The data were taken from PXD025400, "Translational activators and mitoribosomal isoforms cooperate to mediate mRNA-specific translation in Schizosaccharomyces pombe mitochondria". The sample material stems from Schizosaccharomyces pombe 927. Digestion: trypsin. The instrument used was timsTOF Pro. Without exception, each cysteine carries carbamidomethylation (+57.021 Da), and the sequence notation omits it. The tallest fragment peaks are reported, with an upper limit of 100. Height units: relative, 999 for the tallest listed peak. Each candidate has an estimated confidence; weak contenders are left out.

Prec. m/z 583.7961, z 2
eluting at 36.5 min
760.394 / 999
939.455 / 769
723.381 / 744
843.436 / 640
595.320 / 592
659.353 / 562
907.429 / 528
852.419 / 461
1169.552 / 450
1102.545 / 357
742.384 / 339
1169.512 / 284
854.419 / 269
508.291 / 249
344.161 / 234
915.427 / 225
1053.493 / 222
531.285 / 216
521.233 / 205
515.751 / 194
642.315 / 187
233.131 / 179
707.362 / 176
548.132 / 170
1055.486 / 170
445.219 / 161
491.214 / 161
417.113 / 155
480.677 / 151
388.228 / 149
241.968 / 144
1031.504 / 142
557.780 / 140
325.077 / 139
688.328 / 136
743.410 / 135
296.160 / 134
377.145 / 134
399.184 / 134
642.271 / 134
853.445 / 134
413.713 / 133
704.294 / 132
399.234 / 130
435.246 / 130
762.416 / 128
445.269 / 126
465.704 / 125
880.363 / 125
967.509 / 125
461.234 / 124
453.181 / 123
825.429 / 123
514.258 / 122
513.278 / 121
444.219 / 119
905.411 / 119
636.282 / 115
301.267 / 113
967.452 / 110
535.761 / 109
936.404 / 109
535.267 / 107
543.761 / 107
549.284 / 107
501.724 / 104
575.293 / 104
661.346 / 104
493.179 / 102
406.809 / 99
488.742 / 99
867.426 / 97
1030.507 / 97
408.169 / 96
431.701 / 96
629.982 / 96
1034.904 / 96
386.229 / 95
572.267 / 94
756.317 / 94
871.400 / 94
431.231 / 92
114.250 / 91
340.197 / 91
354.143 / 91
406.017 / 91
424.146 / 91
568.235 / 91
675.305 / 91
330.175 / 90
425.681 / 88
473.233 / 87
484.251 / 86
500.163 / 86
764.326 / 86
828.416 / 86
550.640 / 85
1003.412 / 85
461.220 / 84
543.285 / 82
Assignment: LNSEQSGIYR
Confidence: very strong
Mods: none; Chemical formula: C49H79N15O18; Calculated monoisotopic mass: 1165.5728 Da; Mass error: +4.2 ppm; Matched intensity: 19%; Backbone bonds with an ion: 6 of 9; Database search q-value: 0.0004; Protein: Aminopeptidase 1 (ape1, Q9USX1); Species: Schizosaccharomyces pombe; Neutral mass: 1165.578 Da
Peaks accounted for:
y8: 939.455
y6: 723.381
y5: 595.320
y7: 852.419
y4: 508.291
y9: 1053.493
b6-NH3: 642.271
b5: 572.267
y8-H2O²⁺: 461.220